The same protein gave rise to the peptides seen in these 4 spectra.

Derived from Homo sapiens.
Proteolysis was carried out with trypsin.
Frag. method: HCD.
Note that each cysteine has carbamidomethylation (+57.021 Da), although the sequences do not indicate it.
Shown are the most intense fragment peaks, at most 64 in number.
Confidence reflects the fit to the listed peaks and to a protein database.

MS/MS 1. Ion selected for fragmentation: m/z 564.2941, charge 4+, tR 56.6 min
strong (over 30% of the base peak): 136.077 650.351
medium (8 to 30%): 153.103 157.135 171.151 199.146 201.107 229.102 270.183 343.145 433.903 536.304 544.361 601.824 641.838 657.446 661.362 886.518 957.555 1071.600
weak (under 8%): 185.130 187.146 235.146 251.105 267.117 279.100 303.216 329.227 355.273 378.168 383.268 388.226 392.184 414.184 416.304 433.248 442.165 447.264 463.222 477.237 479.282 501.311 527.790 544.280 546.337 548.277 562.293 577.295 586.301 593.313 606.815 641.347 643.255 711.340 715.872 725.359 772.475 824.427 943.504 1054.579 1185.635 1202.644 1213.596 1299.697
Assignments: 303.216 y2 +RK | 416.304 y3 +L | 544.361 y4 +Q | 657.446 y5 +L | 329.227 y5^2+ | 772.475 y6 +D | 886.518 y7 +N | 957.555 y8 +A | 479.282 y8^2+ | 1071.600 y9 +N | 536.304 y9^2+ | 1202.644 y10 +M | 601.824 y10^2+ | 1299.697 y11 +P | 650.351 y11^2+ | 433.903 y11^3+ | 715.872 y12^2+ +M | 199.146 b2 +VV | 270.183 b3 +A | 383.268 b4 +L | 546.337 b5 +Y | 661.362 b6 +D | 824.427 b7 +Y | 1054.579 y9-NH3 | 527.790 y9-NH3^2+ | 593.313 y10-NH3^2+ | 641.347 y11-H2O^2+ | 641.838 y11-NH3^2+ | 171.151 a2 | 355.273 a4 | 157.135 internal AL-CO | 185.130 internal AL | 201.107 internal MP-CO | 229.102 internal MP | 251.105 internal YD-CO | 279.100 internal YD | 343.145 internal PMN | 392.184 internal LYD | 414.184 internal PMNA | 442.165 internal YDY | 447.264 internal VALY | 463.222 internal ALYD | 643.255 internal PMNAND | 136.077 Imm-Y
First choice: VVALYDYMPMNANDLQLRK
Confidence: 0.99

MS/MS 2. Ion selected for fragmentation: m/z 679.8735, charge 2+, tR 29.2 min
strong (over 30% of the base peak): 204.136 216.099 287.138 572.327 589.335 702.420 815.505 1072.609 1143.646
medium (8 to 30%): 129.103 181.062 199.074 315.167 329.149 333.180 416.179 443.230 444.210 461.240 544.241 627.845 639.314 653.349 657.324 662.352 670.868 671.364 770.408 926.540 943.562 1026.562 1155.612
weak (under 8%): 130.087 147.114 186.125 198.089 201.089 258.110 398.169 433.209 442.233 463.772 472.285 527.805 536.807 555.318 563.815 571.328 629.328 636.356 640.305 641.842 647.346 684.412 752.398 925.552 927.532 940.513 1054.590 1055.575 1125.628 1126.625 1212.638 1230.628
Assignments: 147.114 y1 +K | 204.136 y2 +G | 333.180 y3 +E | 461.240 y4 +Q | 589.335 y5 +K | 702.420 y6 +L | 815.505 y7 +L | 943.562 y8 +Q | 472.285 y8^2+ | 1072.609 y9 +E | 536.807 y9^2+ | 1143.646 y10 +A | 572.327 y10^2+ | 636.356 y11^2+ +Q | 216.099 b2 +SQ | 287.138 b3 +A | 416.179 b4 +E | 544.241 b5 +Q | 657.324 b6 +L | 770.408 b7 +L | 1026.562 b9 +KQ | 1155.612 b10 +E | 1212.638 b11 +G | 129.103 y1-H2O | 130.087 y1-NH3 | 186.125 y2-H2O | 315.167 y3-H2O | 443.230 y4-H2O | 444.210 y4-NH3 | 571.328 y5-H2O | 684.412 y6-H2O | 925.552 y8-H2O | 926.540 y8-NH3 | 463.772 y8-NH3^2+ | 1054.590 y9-H2O | 1055.575 y9-NH3 | 527.805 y9-H2O^2+ | 1125.628 y10-H2O | 1126.625 y10-NH3 | 563.815 y10-NH3^2+ | 627.845 y11-NH3^2+ | 198.089 b2-H2O | 199.074 b2-NH3 | 398.169 b4-H2O | 639.314 b6-H2O | 752.398 b7-H2O | 629.328 a6 | 670.868 precursor-H2O^2+ | 671.364 precursor-NH3^2+ | 201.089 internal AE | 258.110 internal EQ | 329.149 internal QAE | 442.233 internal AEQL
First choice: SQAEQLLKQEGK
Confidence: 0.99

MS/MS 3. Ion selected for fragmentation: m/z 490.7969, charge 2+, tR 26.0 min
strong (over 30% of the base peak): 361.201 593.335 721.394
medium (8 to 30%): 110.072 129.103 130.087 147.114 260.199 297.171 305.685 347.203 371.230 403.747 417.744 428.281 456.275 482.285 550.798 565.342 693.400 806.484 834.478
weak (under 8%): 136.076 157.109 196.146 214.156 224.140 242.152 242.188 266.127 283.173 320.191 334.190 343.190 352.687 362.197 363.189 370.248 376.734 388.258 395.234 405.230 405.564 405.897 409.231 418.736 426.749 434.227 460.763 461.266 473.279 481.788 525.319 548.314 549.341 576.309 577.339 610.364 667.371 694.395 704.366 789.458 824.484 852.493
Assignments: 147.114 y1 +K | 260.199 y2 +L | 388.258 y3 +Q | 525.319 y4 +H | 824.484 y6 +WI | 343.190 b2 +RW | 456.275 b3 +I | 593.335 b4 +H | 297.171 b4^2+ | 721.394 b5 +Q | 361.201 b5^2+ | 834.478 b6 +L | 417.744 b6^2+ | 129.103 y1-H2O | 130.087 y1-NH3 | 242.188 y2-H2O | 370.248 y3-H2O | 371.230 y3-NH3 | 576.309 b4-NH3 | 704.366 b5-NH3 | 352.687 b5-NH3^2+ | 409.231 b6-NH3^2+ | 428.281 a3 | 565.342 a4 | 693.400 a5 | 806.484 a6 | 481.788 precursor-H2O^2+ | 482.285 precursor-NH3^2+ | 214.156 internal QL-CO | 242.152 internal QL | 266.127 internal HQ | 110.072 Imm-H
First choice: RWIHQLK
Confidence: 0.99

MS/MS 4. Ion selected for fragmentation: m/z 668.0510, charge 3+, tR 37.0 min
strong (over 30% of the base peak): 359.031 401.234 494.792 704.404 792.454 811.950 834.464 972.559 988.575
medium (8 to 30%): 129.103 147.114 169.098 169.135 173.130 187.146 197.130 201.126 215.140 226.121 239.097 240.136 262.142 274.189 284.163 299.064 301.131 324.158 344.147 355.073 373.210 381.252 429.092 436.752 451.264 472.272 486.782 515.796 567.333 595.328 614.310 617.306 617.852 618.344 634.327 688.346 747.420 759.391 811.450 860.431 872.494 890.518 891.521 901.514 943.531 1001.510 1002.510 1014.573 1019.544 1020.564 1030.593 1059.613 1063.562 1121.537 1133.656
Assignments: 147.114 y1 +K | 792.454 y7 | 891.521 y8 +V | 988.575 y9 +P | 494.792 y9^2+ | 1059.613 y10 +A | 811.450 y16^2+ | 381.252 b3 +[+42.0106]-KPL | 704.404 b6 +PPE | 401.234 b7^2+ +P | 872.494 b8 +A | 436.752 b8^2+ | 943.531 b9 +A | 472.272 b9^2+ | 1014.573 b10 +A | 129.103 y1-H2O | 240.136 internal PAA | 284.163 internal PVS | 324.158 internal PPE | 811.950 y16^2+ M+1
First choice: [+42.0106]-KPLPPEPAAAPVSTSELKK
Confidence: 0.99

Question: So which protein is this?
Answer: Tyrosine-protein kinase BTK (BTK, Q06187).

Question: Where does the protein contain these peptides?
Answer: RWIHQLK (123-129), KPLPPEPAAAPVSTSELKK (200-218), VVALYDYMPMNANDLQLRK (219-237), SQAEQLLKQEGK (289-300).

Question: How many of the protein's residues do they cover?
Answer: 57 of 659 residues, which is 9%.